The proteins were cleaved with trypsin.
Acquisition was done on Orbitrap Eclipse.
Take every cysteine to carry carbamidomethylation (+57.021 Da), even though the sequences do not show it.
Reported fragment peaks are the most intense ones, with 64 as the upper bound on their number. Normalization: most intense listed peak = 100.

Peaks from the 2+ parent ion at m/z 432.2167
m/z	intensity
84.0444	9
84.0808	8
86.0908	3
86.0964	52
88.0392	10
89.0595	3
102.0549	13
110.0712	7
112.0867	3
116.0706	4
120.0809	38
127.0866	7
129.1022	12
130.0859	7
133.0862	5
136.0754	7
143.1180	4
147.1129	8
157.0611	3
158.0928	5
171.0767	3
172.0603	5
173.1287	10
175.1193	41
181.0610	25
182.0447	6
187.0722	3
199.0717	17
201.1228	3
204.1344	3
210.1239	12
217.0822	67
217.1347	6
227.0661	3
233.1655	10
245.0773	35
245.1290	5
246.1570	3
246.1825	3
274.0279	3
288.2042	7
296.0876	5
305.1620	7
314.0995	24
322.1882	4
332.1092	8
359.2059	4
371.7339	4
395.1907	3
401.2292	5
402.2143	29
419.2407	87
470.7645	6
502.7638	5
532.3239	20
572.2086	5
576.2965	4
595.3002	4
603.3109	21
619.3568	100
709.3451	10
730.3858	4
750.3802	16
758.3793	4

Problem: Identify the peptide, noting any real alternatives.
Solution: DESLPFR (prob. 0.99)

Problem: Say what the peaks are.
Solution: 84.0444 E-H2O immonium, 86.0964 L/I immonium, 88.0392 a1, 102.0549 E immonium, 112.0867 R-NH3 immonium, 120.0809 F immonium, 158.0928 y1-NH3, 173.1287 int(SL-CO), 175.1193 y1, 201.1228 int(SL), 217.0822 a2, 217.1347 int(PF-CO), 227.0661 b2-H2O, 245.0773 b2, 245.1290 int(PF), 305.1620 y2-NH3, 314.0995 b3-H2O, 322.1882 y2, 332.1092 b3, 401.2292 y3-H2O, 402.2143 y3-NH3, 419.2407 y3, 532.3239 y4, 619.3568 y5, 730.3858 y6-H2O

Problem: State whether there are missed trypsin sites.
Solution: None.